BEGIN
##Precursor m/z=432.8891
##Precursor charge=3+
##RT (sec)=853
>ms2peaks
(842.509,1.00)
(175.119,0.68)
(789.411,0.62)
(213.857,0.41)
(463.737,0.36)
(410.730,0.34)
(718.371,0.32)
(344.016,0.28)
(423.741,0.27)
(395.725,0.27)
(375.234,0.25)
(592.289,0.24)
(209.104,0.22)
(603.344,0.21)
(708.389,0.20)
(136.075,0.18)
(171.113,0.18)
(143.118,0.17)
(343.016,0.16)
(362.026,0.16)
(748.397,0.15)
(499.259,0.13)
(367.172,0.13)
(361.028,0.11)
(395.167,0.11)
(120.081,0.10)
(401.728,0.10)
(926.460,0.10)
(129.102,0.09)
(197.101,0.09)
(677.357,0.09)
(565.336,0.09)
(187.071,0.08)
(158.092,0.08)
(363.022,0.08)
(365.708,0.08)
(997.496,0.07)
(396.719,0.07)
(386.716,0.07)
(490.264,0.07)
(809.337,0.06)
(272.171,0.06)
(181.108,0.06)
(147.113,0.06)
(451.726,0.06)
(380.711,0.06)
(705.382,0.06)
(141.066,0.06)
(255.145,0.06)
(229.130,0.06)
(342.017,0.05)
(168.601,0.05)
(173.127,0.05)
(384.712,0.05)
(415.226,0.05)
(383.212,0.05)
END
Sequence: LGEAHADLDSLR (prob. 99%)
Elemental formula: C54H89N17O20
Calculated mass: 1295.6470 Da
Mass error: -1.2 ppm
Intensity explained: 38%
Bond coverage: 10 of 11
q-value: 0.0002
Species: Mus musculus
Order taken from the database: S10-L11
Ions assigned: 175.119 = y1, 375.234 = y3, 490.264 = y4, 603.344 = y5, 718.371 = y6, 789.411 = y7, 926.460 = y8, 463.737 = y8 2+, 997.496 = y9, 499.259 = y9 2+, 592.289 = y11 2+, 171.113 = b2, 158.092 = y1-NH3, 143.118 = a2, 395.167 = internal GEAH

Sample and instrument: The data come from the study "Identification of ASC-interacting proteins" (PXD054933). Derived from Mus musculus. BMDMs primed with LPS (500 ng/mL, 4 h) then ATP (5 mM, 20 min); lysates immunoprecipitated with anti-ASC antibody; LC-MS/MS on Q Exactive HF. Sample conditions: material: bone marrow-derived macrophages; genotype: wild type; treatment: LPS plus ATP; dose: LPS 500 ng/mL, ATP 5 mM; extract: anti-ASC immunoprecipitation. Protease for the digest: trypsin. The fragmentation method was HCD, and the measurements were made on Q Exactive HF.